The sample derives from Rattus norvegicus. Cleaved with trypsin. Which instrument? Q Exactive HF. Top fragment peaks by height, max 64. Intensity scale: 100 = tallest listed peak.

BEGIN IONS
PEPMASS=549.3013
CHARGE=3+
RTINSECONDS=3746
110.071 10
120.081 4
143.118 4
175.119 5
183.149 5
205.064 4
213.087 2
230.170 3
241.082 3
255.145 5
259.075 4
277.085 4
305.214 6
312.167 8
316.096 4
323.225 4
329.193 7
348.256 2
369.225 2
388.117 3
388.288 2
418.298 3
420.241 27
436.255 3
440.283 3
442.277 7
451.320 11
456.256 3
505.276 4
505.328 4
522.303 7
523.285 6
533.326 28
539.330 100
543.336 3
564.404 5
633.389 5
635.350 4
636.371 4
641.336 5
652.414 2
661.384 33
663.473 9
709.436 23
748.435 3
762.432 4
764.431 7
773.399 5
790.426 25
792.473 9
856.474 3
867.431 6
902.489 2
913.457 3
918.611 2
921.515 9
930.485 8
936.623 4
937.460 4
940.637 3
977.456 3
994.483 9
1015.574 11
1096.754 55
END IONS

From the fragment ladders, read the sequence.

The precursor's neutral mass is 1644.882 Da, given m/z 549.3013 and charge 3+.

y fragments, read from the C-terminus, starting with one water and one proton (19.018):
y1 175.119: +156.101 = R
y3 329.193: +154.074 = a gap that could be G + P
y4 442.277: +113.084 = L/I
y5 539.330: +97.053 = P
y6 652.414: +113.084 = L/I
y7 709.436: +57.022 = G
y8 856.474: +147.038 = M(+15.99)
From the final y ion to the full peptide (MH+): 789.42 = a stretch that the mass alone does not identify

Stepping through the b ions from the N-terminus, beginning from a proton (1.007):
b1 420.241: +419.234 = D with the terminal +304.21
b2 533.326: +113.085 = L/I
b3 661.384: +128.058 = Q
b4 790.426: +129.042 = E
b5 937.460: +147.034 = M(+15.99)
b6 994.483: +57.023 = G

Reading, N- to C-terminus: [+304.2071]-DLQEM[+15.9949]GLPL<154.074>R (unresolved stretches are given as masses). Any L could be I.

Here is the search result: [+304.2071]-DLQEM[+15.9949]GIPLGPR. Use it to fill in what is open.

154.074 = GP (calculated 154.074)
Total: 1644.883 Da calculated, 1644.882 Da from the precursor.

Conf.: secure
Explained peaks: {"539.33": "y5+", "661.38": "b3+", "533.33": "b2+", "420.24": "b1+", "790.43": "b4+", "709.44": "y7+", "994.48": "b6+", "792.47": "y8-CH4SO+", "921.52": "y9-CH4SO+", "930.49": "b6-CH4SO+", "312.17": "y3-NH3+", "329.19": "y3+", "442.28": "y4+", "522.30": "y5-NH3+", "305.21": "whole tag", "255.15": "y2-NH3+", "773.40": "b4-NH3+", "175.12": "y1+", "633.39": "a3+", "937.46": "b5+", "762.43": "a4+", "277.09": "int(EM[+15.9949])", "259.08": "int(EM[+15.9949]-H2O)", "505.33": "a2+", "205.06": "int(M[+15.9949]G)", "856.47": "y8+", "977.46": "b6-NH3+", "652.41": "y6+"}